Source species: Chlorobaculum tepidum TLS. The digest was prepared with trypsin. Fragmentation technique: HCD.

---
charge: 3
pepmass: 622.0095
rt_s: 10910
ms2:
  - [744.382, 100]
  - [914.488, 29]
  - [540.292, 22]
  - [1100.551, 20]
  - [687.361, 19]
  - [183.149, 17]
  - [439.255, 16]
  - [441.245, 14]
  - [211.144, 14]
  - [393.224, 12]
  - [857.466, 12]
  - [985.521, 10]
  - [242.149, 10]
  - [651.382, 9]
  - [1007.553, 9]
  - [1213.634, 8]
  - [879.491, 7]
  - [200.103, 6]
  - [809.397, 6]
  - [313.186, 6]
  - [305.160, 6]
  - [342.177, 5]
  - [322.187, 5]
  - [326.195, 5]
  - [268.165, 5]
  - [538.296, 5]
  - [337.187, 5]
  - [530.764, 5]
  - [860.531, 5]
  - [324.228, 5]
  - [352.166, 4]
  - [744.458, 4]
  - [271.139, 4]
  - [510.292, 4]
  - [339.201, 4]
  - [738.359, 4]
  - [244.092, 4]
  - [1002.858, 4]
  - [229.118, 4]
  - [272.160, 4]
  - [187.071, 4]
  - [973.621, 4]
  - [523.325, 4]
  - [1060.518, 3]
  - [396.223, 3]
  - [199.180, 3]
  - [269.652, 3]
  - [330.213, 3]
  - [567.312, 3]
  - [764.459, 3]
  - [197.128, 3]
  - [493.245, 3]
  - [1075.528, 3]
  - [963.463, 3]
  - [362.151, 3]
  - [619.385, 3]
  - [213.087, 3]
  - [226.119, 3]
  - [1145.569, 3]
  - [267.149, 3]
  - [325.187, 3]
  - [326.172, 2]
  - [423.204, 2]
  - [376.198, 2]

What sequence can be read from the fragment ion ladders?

Precursor at m/z 622.0095 and 3+, hence neutral mass 1863.007 Da.

y series, reading in from the C-terminus, initial value water plus a proton (19.018):
y2 322.187: +303.169 = a gap (could be F + R, in either order)
y3 393.224: +71.037 = A
y4 540.292: +147.068 = F
y5 687.361: +147.069 = F
y6 744.382: +57.021 = G
y7 857.466: +113.084 = L/I
y8 914.488: +57.022 = G
y9 985.521: +71.033 = A
y10 1100.551: +115.030 = D
y11 1213.634: +113.083 = L/I
From the last y ion to the whole peptide (MH+): 650.38 = a gap (residues unknown)

In the b series, reading runs from the N-terminus and begins at a proton (1.007):
b? 242.149: +241.142 = a gap (could be L/I + Q, in either order)
b? 313.186: +71.037 = A
b? 441.245: +128.059 = Q
b? 538.296: +97.051 = P
b? 651.382: +113.086 = L/I
b? 764.459: +113.077 = L/I
b? 879.491: +115.032 = D
b? 1007.553: +128.062 = a gap (could be Q, or A + G, in either order)

From these steps alone: (241.142 Da)AQPLLDAGLGFFA(303.169 Da). Leu and Ile weigh the same, so both are written L.

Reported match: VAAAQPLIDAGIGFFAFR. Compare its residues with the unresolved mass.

VAA accounts for the 241.142 gap (calc. 241.143).
FR accounts for the 303.169 gap (calc. 303.170).
The whole peptide comes to 1863.004 Da, against 1863.007 measured.

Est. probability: 0.99
Interpreted peaks:
183.149 → PL-CO internal
187.071 → DA internal
200.103 → AQ internal
211.144 → PL internal
226.119 → QP internal
229.118 → ID internal
242.149 → b3
244.092 → DAG internal
271.139 → AAQ internal
305.160 → y2-NH3
313.186 → b4
322.187 → y2
324.228 → PLI internal
339.201 → QPL internal
342.177 → AAAQ internal
352.166 → GFF internal
376.198 → y3-NH3
393.224 → y3
423.204 → GFFA internal
439.255 → PLID internal
441.245 → b5
510.292 → PLIDA internal
538.296 → b6
540.292 → y4
567.312 → PLIDAG internal
651.382 → b7
687.361 → y5
744.382 → y6
764.459 → b8
857.466 → y7
879.491 → b9
914.488 → y8
985.521 → y9
1007.553 → b11
1100.551 → y10
1213.634 → y11